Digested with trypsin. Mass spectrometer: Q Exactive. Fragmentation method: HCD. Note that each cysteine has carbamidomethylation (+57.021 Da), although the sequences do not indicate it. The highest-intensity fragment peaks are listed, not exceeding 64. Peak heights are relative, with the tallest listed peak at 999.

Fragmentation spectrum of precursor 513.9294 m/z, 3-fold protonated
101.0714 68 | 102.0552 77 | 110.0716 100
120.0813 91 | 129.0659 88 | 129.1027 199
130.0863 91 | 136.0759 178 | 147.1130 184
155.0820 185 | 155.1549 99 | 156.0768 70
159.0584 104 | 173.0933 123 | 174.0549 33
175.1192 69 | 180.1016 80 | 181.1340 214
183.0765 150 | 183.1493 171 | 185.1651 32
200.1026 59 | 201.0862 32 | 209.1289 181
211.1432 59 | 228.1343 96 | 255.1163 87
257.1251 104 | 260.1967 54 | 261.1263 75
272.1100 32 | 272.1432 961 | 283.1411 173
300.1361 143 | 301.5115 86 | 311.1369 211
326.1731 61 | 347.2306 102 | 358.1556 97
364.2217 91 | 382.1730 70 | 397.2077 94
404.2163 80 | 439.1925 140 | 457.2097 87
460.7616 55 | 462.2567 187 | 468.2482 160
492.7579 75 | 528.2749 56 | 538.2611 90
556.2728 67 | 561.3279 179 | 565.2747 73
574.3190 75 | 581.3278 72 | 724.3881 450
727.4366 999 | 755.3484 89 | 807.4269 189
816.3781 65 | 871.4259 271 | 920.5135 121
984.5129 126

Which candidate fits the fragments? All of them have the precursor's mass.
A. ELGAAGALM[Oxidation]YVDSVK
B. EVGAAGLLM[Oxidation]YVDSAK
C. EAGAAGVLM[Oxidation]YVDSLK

Selected: C, EAGAAGVLM[Oxidation]YVDSLK.

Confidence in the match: firm
Identified fragments: 102.0552 -> a1, 129.1027 -> y1-H2O, 130.0863 -> y1-NH3, 136.0759 -> imm. Y, 147.1130 -> y1, 173.0933 -> a2, 183.0765 -> b2-H2O, 200.1026 -> AGA internal, 201.0862 -> b2, 228.1343 -> AGV internal, 257.1251 -> GAAG internal, 260.1967 -> y2, 311.1369 -> b4-H2O, 347.2306 -> y3, 382.1730 -> b5-H2O, 439.1925 -> b6-H2O, 457.2097 -> b6, 460.7616 -> y8-CH4SO^2, 462.2567 -> y4, 492.7579 -> y8^2, 528.2749 -> a7, 538.2611 -> b7-H2O, 556.2728 -> b7, 561.3279 -> y5, 724.3881 -> y6, 807.4269 -> y7-CH4SO, 871.4259 -> y7, 920.5135 -> y8-CH4SO, 984.5129 -> y8